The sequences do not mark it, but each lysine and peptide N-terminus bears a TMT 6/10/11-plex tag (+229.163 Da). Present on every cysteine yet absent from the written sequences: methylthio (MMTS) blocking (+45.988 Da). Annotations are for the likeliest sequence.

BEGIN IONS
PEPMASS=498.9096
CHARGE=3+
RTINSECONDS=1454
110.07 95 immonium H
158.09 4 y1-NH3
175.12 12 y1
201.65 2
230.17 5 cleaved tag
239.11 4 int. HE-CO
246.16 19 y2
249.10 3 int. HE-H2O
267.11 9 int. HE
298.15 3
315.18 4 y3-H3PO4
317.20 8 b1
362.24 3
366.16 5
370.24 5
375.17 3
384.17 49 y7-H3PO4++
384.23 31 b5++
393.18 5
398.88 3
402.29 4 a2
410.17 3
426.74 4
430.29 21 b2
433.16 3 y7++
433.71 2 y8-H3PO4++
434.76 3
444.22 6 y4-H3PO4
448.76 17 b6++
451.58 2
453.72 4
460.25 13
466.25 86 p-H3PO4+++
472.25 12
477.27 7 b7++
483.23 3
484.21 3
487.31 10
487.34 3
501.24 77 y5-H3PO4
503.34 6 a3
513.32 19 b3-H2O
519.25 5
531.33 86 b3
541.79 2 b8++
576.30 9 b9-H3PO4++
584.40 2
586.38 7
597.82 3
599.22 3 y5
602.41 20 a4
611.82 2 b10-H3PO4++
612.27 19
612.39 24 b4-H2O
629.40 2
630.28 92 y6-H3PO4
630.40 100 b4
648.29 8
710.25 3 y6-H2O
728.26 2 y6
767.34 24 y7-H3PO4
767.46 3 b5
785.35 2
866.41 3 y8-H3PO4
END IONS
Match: SITVHEGES(ph)AR 99%
PTMs: phosphorylation on S9; Elemental formula: C56[13C]4H101N17[15N]O24P; Matched intensity: 86%; Bond coverage: 10 of 10

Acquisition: The specimen is from Mus musculus. Proteins were cut into peptides with trypsin. Instrument for these spectra: Orbitrap Fusion Lumos.